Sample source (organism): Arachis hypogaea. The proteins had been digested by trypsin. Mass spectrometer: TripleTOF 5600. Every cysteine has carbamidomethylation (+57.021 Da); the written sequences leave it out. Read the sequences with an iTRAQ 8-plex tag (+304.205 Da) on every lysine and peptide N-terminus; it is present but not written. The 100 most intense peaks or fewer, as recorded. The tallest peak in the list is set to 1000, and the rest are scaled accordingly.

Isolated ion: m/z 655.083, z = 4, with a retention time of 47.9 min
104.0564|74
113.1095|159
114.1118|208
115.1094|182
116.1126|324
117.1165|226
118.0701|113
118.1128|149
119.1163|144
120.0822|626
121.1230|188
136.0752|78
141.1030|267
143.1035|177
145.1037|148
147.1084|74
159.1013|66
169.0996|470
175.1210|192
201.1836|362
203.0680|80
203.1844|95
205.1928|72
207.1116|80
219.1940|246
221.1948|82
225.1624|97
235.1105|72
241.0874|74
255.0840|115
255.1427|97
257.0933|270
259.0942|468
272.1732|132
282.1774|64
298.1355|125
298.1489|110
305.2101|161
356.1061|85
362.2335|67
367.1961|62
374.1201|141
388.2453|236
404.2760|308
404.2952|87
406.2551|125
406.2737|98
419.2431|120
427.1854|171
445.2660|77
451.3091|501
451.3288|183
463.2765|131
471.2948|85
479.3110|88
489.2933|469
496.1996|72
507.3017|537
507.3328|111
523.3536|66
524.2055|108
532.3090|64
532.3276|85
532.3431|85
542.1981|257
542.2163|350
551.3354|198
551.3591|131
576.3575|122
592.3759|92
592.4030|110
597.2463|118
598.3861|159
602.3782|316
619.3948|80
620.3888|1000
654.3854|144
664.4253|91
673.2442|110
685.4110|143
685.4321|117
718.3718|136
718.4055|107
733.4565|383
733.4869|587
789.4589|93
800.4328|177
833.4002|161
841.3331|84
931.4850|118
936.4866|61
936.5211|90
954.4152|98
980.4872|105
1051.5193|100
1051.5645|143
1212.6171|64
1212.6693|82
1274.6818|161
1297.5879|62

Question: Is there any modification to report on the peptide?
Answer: No.

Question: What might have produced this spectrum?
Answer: TTILPAEEDMPAIMDSFK [0.99]

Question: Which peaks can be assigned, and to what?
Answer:
113.1095,reporter
114.1118,reporter
115.1094,reporter
116.1126,reporter
117.1165,reporter
118.1128,reporter
119.1163,reporter
305.2101,tag ion
356.1061,int(EED-H2O)
374.1201,int(EED)
406.2551,b(1)
451.3091,y(1)
479.3110,a(2)
489.2933,b(2)-H2O
507.3017,b(2)
592.4030,a(3)
598.3861,y(2)
602.3782,b(3)-H2O
620.3888,b(3)
673.2442,int(PAEEDM)
685.4110,y(3)
733.4869,b(4)
800.4328,y(4)
931.4850,y(5)
1212.6693,y(8)
1274.6818,b(9)

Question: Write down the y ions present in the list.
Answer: y1, y2, y3, y4, y5 and y8.

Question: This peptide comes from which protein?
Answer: Aminotransferase class I/classII large domain-containing protein (Ahy_A05g025185, A0A444Z767), residues 445 to 462.